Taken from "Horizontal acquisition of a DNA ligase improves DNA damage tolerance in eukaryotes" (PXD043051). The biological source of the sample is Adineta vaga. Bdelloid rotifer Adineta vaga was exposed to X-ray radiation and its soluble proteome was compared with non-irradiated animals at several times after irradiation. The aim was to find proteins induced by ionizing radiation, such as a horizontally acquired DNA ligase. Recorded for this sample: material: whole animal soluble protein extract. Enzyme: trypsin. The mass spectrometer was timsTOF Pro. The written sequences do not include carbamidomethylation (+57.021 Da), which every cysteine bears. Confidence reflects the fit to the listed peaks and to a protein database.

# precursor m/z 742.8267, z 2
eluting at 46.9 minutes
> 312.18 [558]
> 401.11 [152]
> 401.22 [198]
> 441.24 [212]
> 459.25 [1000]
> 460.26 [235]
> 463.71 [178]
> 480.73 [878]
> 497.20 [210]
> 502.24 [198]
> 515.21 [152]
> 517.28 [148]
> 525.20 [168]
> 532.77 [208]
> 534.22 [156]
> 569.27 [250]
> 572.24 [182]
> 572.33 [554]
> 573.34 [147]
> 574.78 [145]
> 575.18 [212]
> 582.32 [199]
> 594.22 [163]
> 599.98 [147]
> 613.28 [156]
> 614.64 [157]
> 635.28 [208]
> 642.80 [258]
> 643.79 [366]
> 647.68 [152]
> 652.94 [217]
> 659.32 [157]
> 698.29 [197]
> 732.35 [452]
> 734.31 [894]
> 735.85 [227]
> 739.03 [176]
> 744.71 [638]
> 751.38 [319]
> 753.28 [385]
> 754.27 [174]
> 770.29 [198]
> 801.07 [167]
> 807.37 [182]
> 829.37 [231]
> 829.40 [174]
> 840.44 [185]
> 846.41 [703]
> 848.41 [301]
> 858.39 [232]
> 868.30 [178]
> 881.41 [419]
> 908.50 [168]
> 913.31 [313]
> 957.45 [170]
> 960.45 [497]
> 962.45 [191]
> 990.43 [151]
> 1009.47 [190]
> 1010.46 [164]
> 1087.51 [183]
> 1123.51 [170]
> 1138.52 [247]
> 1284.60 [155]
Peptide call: [-17.0265]-QSYYNNCIFHR
Probability: 0.99
Error: +5.8 ppm
Matched intensity: 44%
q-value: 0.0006
Measured neutral mass: 1483.639 Da
Residues the ladder does not order: Q1-S2, H10-R11
Peak annotations:
312.18 → y2+
459.25 → y3+
480.73 → y7++
497.20 → a4+
525.20 → b4+
572.33 → y4+
635.28 → y9-NH3++
643.79 → y9++
732.35 → y5+
734.31 → precursor-NH3++
753.28 → b6+
829.37 → y6-NH3+
846.41 → y6+
913.31 → b7+
960.45 → y7+
1123.51 → y8+